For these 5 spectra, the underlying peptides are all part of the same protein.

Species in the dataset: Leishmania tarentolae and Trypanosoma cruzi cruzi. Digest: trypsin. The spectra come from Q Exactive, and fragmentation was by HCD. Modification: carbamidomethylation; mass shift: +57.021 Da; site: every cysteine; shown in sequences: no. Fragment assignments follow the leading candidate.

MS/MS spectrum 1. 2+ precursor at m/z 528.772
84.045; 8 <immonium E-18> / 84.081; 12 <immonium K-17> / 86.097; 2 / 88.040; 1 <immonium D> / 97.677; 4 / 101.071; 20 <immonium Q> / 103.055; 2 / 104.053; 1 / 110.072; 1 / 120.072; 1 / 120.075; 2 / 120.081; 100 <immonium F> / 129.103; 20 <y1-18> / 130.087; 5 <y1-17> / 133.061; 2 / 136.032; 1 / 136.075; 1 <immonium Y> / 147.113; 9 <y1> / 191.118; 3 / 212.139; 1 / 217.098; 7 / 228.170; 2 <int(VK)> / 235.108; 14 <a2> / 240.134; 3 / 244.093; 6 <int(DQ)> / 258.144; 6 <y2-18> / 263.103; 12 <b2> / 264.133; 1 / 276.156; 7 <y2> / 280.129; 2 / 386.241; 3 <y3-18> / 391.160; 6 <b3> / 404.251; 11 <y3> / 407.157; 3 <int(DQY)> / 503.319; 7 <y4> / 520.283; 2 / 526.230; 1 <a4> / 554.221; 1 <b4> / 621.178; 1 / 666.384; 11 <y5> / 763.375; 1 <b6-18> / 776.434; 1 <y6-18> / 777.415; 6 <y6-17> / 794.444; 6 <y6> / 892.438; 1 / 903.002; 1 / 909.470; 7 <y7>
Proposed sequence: FDQYVKEK (0.99)

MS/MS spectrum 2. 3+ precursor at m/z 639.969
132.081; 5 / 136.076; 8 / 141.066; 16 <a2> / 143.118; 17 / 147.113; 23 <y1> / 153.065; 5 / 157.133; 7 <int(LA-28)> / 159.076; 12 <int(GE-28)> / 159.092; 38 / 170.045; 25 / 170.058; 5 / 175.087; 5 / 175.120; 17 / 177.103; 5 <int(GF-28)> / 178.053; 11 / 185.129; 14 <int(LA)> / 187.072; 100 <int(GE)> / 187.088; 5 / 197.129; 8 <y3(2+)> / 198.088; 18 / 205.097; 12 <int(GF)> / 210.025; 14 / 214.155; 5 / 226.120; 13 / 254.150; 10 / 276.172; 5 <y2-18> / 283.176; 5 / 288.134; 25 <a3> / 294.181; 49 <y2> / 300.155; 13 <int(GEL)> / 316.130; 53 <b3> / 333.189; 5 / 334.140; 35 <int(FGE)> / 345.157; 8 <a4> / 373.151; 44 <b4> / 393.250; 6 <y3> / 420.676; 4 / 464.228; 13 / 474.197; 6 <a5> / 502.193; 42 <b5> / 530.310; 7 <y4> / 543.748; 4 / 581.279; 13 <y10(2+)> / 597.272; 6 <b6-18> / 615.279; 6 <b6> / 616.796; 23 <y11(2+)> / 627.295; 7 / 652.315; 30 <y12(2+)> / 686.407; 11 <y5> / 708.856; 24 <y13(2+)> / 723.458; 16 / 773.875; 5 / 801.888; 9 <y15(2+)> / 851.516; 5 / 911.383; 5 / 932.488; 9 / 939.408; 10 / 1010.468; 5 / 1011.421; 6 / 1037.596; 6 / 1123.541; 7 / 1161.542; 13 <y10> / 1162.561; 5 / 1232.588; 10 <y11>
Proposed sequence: (-17.03)-QGFGELAAGGDMDRHVFK (0.99)

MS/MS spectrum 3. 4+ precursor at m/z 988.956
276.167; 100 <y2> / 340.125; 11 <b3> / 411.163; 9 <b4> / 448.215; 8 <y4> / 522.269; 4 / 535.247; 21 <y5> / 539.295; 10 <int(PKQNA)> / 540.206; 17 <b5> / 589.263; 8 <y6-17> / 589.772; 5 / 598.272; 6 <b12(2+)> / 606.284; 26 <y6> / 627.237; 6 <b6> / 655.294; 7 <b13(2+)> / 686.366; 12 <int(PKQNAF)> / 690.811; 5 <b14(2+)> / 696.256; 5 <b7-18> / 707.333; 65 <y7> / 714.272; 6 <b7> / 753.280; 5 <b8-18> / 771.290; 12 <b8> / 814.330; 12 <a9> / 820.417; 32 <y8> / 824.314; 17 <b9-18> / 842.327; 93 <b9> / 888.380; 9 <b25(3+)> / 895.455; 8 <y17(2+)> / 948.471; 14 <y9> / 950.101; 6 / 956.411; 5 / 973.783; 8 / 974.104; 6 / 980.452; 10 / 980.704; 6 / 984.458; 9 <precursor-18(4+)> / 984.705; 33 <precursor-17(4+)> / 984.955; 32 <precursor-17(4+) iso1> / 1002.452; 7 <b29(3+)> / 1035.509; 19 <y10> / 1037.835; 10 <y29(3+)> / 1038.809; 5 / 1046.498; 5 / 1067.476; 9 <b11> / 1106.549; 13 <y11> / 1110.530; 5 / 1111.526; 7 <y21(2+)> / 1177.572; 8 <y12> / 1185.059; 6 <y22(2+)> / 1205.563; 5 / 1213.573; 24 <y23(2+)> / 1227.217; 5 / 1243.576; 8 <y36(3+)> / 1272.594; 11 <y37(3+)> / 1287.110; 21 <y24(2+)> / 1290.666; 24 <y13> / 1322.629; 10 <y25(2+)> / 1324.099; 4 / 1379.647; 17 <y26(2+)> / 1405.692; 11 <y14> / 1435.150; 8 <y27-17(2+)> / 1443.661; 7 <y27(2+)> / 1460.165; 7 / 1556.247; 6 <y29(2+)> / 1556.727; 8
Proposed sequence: HSDAESSGAPKQNAFGFMDADRLDDLAASQLTASGDTR (0.99)

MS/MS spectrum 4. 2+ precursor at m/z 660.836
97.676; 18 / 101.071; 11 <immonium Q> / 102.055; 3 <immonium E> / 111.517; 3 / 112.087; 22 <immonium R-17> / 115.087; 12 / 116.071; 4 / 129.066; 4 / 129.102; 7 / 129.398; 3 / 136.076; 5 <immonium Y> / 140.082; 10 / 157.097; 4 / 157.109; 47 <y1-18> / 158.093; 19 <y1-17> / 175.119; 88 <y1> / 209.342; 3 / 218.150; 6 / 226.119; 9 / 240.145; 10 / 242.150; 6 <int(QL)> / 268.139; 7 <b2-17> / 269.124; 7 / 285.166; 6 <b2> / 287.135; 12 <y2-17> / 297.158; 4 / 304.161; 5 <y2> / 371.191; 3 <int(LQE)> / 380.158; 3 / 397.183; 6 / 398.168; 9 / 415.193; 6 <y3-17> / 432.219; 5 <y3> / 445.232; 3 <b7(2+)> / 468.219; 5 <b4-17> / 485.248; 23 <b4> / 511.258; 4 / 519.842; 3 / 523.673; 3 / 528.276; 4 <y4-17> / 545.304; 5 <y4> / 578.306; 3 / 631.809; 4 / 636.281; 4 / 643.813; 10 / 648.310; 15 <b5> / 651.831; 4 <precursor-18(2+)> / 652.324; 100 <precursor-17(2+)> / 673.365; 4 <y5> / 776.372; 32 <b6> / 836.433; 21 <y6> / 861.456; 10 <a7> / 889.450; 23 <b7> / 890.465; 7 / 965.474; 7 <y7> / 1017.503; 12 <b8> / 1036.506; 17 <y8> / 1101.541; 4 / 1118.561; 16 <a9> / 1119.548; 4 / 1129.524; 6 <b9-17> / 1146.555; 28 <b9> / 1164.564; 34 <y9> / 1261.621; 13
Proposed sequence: RQAEYQLQER (0.99)

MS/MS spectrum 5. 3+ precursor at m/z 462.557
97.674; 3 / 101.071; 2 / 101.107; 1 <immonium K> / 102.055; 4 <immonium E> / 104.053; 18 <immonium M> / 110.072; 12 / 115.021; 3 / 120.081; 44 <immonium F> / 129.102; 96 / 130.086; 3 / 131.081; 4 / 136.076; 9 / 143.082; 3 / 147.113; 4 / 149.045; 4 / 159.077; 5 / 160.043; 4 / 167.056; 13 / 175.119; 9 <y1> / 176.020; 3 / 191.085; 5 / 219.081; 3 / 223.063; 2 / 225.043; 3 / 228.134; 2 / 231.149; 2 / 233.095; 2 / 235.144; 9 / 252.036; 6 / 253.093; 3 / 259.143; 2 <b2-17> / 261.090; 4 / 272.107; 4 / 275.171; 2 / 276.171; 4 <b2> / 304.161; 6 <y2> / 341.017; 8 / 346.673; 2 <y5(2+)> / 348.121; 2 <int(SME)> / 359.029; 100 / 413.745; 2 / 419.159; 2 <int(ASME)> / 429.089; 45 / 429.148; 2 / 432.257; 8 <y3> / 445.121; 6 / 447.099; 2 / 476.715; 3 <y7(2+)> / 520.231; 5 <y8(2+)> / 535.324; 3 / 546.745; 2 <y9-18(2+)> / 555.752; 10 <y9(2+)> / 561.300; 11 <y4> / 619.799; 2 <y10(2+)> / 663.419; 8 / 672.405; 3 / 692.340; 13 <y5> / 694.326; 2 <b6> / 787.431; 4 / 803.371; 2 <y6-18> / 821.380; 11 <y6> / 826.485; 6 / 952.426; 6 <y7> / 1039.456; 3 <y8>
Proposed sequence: FKASMEMEKER (0.99)

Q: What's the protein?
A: Trichohyalin (LtaPh_2210000, A0A640KG94, Leishmania tarentolae).

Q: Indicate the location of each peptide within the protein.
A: FDQYVKEK (40-47), FKASMEMEKER (270-280), RQAEYQLQER (337-346), HSDAESSGAPKQNAFGFMDADRLDDLAASQLTASGDTR (389-426), QGFGELAAGGDMDRHVFK (508-525).

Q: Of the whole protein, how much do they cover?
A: Out of 678 residues, 85; that is 13%.